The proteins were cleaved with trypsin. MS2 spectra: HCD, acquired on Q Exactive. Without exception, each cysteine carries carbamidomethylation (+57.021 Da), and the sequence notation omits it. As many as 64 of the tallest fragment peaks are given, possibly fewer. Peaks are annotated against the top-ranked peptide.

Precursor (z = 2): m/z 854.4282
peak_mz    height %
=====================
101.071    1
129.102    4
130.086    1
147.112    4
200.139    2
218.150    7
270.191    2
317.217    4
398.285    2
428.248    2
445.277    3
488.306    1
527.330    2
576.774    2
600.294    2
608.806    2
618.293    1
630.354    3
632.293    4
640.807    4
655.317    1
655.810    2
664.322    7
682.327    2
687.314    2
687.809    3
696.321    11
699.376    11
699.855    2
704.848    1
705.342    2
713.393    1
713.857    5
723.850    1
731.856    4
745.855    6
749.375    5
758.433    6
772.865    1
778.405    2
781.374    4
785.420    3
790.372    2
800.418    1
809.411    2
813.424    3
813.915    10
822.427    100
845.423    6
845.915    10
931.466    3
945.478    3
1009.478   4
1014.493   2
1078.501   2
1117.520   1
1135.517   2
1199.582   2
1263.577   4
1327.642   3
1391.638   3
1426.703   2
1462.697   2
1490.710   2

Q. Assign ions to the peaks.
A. 147.11 = y1, 218.15 = y2, 317.22 = y3, 445.28 = y4, 630.35 = y6, 1009.48 = y9, 270.19 = b2, 398.29 = b3, 527.33 = b4, 699.38 = b6, 800.42 = b7, 931.47 = b8, 1078.50 = b9, 1135.52 = b10, 1263.58 = b11, 632.29 = b11²⁺, 1391.64 = b12, 696.32 = b12²⁺, 1490.71 = b13, 745.86 = b13²⁺, 781.37 = b14²⁺, 129.10 = y1-H2O, 130.09 = y1-NH3, 200.14 = y2-H2O, 428.25 = y4-NH3, 713.39 = y7-CH4SO, 945.48 = y9-CH4SO, 1014.49 = b9-CH4SO, 1117.52 = b10-H2O, 1199.58 = b11-CH4SO, 1327.64 = b12-CH4SO, 687.31 = b12-H2O²⁺, 687.81 = b12-NH3²⁺, 1426.70 = b13-CH4SO, 772.87 = b14-NH3²⁺, 822.43 = prec-CH4SO²⁺, 845.42 = prec-H2O²⁺, 845.92 = prec-NH3²⁺, 101.07 = immonium Q

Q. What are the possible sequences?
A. {"RLKEGDTMM[+15.9949]GQQVAK": "90%", "RLKEGDTM[+15.9949]MGQQVAK": "5%"}